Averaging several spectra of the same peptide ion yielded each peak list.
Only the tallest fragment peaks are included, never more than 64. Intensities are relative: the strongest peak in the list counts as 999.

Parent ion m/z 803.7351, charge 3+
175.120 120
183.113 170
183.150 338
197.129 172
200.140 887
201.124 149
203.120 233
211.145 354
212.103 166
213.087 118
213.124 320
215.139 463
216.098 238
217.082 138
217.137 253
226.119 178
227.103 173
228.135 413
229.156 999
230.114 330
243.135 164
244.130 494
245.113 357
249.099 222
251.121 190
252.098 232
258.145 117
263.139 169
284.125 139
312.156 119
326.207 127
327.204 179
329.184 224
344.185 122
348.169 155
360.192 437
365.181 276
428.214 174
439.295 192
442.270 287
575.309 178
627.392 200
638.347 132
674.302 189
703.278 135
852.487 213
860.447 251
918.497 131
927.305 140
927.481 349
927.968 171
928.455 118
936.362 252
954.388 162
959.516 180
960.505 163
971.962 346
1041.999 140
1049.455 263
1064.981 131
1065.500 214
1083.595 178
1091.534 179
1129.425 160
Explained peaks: 200.140 a2 | 228.135 b2 | 860.447 y7 | 959.516 y8 | 327.204 b3 | 1091.534 y19²⁺ | 960.505 y8 isotope | 1041.999 y18²⁺ | 258.145 y2-NH3
Candidates:
1) NIVNDPSVVFDDIVTNEQIQK with a sodium ion in place of a proton (+21.982 Da); the site is not settled, probability 90%
Protein: Ribonucleoside-diphosphate reductase 1 subunit beta (nrdB, P69924) | Location: 129-149

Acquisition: The sample is from Escherichia coli. For these spectra the fragmentation method was HCD.